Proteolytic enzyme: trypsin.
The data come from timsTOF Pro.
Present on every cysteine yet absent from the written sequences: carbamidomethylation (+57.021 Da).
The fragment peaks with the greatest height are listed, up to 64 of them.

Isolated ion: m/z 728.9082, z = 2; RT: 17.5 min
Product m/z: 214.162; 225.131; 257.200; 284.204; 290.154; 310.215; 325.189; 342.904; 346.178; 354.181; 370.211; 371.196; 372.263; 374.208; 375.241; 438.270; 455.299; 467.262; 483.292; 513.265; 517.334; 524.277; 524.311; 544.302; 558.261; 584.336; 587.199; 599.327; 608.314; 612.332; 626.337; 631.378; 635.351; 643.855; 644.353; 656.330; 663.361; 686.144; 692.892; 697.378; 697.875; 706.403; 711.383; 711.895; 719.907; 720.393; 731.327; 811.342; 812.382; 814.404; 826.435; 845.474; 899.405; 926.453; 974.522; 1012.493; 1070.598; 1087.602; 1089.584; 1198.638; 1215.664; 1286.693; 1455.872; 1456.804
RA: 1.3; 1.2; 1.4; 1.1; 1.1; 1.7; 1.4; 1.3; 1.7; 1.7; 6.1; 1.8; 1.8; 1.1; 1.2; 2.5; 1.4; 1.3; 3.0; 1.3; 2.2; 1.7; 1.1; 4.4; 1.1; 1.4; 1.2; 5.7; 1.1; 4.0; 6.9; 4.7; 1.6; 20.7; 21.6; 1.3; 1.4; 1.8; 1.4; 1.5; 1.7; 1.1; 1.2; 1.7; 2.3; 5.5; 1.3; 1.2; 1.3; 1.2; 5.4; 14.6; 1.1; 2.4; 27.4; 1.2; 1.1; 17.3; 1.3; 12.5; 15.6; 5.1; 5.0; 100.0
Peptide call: GIAQLEDVNEIKK [0.99]
Precursor mass error: +5.9 ppm | Intensity explained: 81% | Backbone bonds with an ion: 7 of 12 | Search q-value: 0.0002 | Precursor neutral mass: 1455.802 Da
What each peak is: y2-H2O 257.20, b4 370.21, int(QLE) 371.20, a5 455.30, b5 483.29, y4 517.33, y9²⁺ 544.30, y10-H2O²⁺ 599.33, b6 612.33, y5 631.38, y11-NH3²⁺ 635.35, y11²⁺ 643.86, y11²⁺+i 644.35, precursor-H2O²⁺ 719.91, precursor-NH3²⁺ 720.39, b8 826.44, y7 845.47, y8 974.52, y9 1087.60, y10-NH3 1198.64, y10 1215.66, y11 1286.69, precursor 1456.80